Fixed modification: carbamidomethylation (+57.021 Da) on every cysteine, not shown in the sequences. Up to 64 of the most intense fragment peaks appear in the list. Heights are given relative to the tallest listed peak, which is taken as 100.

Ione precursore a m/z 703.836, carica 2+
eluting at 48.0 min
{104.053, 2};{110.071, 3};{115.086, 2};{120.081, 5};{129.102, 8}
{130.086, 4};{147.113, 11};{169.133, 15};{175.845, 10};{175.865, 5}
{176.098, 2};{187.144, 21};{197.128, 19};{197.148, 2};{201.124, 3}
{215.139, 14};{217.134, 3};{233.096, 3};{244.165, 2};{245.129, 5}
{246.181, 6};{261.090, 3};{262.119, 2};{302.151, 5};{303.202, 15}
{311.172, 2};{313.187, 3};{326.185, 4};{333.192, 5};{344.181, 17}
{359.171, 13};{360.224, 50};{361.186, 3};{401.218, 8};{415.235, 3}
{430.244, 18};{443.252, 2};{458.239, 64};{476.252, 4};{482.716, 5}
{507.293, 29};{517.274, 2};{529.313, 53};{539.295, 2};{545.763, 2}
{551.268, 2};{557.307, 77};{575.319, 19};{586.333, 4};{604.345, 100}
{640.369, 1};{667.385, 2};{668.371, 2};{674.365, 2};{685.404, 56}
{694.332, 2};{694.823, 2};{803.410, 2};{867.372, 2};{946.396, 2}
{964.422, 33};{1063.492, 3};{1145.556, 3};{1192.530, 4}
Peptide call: TIEVPSNDSSTEK [99%]
Modified residues: none | Theoretical neutral mass: 1405.6573 Da | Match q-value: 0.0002 | Observed mass: 1405.657 Da
Ion assignments:
{104.053, 2} (?);{110.071, 3} (?);{115.086, 2} (?);{120.081, 5} (?);{129.102, 8} (y1-H2O)
{130.086, 4} (y1-NH3);{147.113, 11} (y1);{169.133, 15} (?);{175.845, 10} (?);{175.865, 5} (?)
{176.098, 2} (?);{187.144, 21} (a2);{197.128, 19} (b2-H2O);{197.148, 2} (?);{201.124, 3} (?)
{215.139, 14} (b2);{217.134, 3} (?);{233.096, 3} (?);{244.165, 2} (?);{245.129, 5} (?)
{246.181, 6} (?);{261.090, 3} (?);{262.119, 2} (?);{302.151, 5} (?);{303.202, 15} (?)
{311.172, 2} (?);{313.187, 3} (?);{326.185, 4} (?);{333.192, 5} (?);{344.181, 17} (b3)
{359.171, 13} (?);{360.224, 50} (?);{361.186, 3} (?);{401.218, 8} (?);{415.235, 3} (?)
{430.244, 18} (?);{443.252, 2} (b4);{458.239, 64} (?);{476.252, 4} (?);{482.716, 5} (y9++)
{507.293, 29} (?);{517.274, 2} (?);{529.313, 53} (?);{539.295, 2} (?);{545.763, 2} (?)
{551.268, 2} (y5);{557.307, 77} (?);{575.319, 19} (?);{586.333, 4} (?);{604.345, 100} (?)
{640.369, 1} (?);{667.385, 2} (?);{668.371, 2} (?);{674.365, 2} (?);{685.404, 56} (?)
{694.332, 2} (?);{694.823, 2} (?);{803.410, 2} (?);{867.372, 2} (y8);{946.396, 2} (?)
{964.422, 33} (y9);{1063.492, 3} (y10);{1145.556, 3} (?);{1192.530, 4} (y11)

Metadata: Proteins were digested with trypsin. Fragmentation mode: HCD.